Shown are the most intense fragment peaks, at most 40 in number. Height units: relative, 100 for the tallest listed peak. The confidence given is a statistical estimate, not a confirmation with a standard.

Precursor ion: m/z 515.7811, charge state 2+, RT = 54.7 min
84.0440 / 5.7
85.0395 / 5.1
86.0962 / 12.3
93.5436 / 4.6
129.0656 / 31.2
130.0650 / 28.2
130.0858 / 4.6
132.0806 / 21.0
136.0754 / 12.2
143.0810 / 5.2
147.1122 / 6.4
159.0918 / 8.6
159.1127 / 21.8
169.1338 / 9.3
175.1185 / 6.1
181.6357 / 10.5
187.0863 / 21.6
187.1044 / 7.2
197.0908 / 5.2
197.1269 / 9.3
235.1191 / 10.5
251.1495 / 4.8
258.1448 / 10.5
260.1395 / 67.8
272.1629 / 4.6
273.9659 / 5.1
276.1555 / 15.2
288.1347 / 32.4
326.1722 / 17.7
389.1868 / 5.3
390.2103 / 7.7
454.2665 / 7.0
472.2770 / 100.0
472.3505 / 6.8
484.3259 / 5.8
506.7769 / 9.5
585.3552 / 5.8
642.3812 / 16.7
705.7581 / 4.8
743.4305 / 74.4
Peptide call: TWTGIPVEK
Confidence: confident, 99%
PTMs: none | Chemical formula: C48H75N11O14 | Precursor mass error: -1.8 ppm | Matched intensity: 65% | Bond coverage: 6 of 8 | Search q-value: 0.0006 | Measured neutral mass: 1029.548 Da | Cleavage: one end was not made by the enzyme | Order not shown by the fragments: T1-W2, P6-V7
Fragment annotation: 147.1122: y1 | 276.1555: y2 | 472.2770: y4 | 585.3552: y5 | 642.3812: y6 | 743.4305: y7 | 288.1347: b2 | 389.1868: b3 | 130.0858: y1-NH3 | 258.1448: y2-H2O | 454.2665: y4-H2O | 260.1395: a2 | 506.7769: parent-H2O(2+) | 169.1338: int(PV-CO) | 197.1269: int(PV) | 272.1629: int(TGI) | 326.1722: int(PVE) | 84.0440: imm(E-H2O) | 86.0962: imm(L/I) | 159.0918: imm(W)

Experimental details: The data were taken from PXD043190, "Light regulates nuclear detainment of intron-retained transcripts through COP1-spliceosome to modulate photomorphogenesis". Species: Arabidopsis thaliana. Experimental condition: genotype: DCS2 overexpression (YFP tag); treatment: immunoprecipitation bait DCS2 (YFP tag). Proteins were digested with trypsin. Data were collected with HCD fragmentation on Orbitrap Fusion.